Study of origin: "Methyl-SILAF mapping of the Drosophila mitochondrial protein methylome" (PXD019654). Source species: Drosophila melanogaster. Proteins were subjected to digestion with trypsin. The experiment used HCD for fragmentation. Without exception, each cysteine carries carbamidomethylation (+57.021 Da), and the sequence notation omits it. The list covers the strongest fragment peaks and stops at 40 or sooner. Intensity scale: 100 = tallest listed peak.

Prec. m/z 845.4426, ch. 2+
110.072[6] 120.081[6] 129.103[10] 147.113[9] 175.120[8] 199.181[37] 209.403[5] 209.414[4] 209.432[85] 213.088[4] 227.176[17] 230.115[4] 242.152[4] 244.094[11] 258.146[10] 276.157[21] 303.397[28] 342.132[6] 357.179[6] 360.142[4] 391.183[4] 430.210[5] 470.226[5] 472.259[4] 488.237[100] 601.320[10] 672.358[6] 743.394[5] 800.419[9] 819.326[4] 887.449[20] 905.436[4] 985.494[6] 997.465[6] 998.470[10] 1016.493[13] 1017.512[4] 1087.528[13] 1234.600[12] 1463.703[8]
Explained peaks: 147.113 -> y1; 276.157 -> y2; 391.183 -> y3; 488.237 -> y4; 601.320 -> y5; 672.358 -> y6; 743.394 -> y7; 800.419 -> y8; 887.449 -> y9; 1016.493 -> y10; 1087.528 -> y11; 1234.600 -> y12; 1463.703 -> y15; 227.176 -> b2; 129.103 -> y1-H2O; 258.146 -> y2-H2O; 470.226 -> y4-H2O; 199.181 -> a2; 213.088 -> internal-PD; 230.115 -> internal-AGT; 242.152 -> internal-IAG; 342.132 -> internal-PDE; 120.081 -> immonium F
Candidates:
#1 LIAGTFAESGAAIPDEK	confident
PTMs: none | Elemental formula: C75H120N18O26 | Precursor mass error: +5.0 ppm | Share of listed intensity explained: 62% | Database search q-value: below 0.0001 | From protein: Rhythmically expressed gene 2 protein (Reg-2, Q94915) | Location: 80-96 | Taxon: Drosophila melanogaster